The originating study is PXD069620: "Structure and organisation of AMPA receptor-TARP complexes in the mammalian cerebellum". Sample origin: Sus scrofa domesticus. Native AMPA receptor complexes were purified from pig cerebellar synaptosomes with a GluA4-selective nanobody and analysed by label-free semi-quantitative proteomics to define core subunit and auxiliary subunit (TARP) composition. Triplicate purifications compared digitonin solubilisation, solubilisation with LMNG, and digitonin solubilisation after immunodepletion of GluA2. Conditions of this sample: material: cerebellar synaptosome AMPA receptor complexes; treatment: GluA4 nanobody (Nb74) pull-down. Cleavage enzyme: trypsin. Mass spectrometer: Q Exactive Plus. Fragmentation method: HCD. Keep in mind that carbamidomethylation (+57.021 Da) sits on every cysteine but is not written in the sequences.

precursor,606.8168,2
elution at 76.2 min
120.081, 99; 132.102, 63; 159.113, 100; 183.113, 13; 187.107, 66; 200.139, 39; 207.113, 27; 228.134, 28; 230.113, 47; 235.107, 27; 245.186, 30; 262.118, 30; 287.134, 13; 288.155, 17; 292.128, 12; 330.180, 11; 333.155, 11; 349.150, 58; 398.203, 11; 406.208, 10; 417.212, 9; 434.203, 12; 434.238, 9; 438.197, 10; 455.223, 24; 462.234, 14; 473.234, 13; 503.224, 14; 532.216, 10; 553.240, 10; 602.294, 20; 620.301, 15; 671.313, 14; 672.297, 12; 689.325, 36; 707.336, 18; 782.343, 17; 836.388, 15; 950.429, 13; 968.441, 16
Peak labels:
132.102  y1+
245.186  y2+
187.107  b2+
288.155  b3+
473.234  b5+
620.301  b6+
707.336  b7+
968.441  b9+
398.203  b4-H2O+
455.223  b5-H2O+
602.294  b6-H2O+
689.325  b7-H2O+
836.388  b8-H2O+
950.429  b9-H2O+
159.113  a2+
200.139  internal NI-CO
207.113  internal FS-CO
228.134  internal NI
230.113  internal TQ
235.107  internal FS
262.118  internal FN
287.134  internal TQG
292.128  internal GFS
333.155  internal QGF
349.150  internal SFN
434.203  internal TQGF
462.234  internal SFNI
120.081  imm F
Sequence: SVTQGFSFNIL, probability 99%
Chemical formula: C56H85N13O17
Theoretical neutral mass: 1211.6186 Da
Precursor mass error: +0.3 ppm
Matched intensity: 86%
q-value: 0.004
Measured neutral mass: 1211.619 Da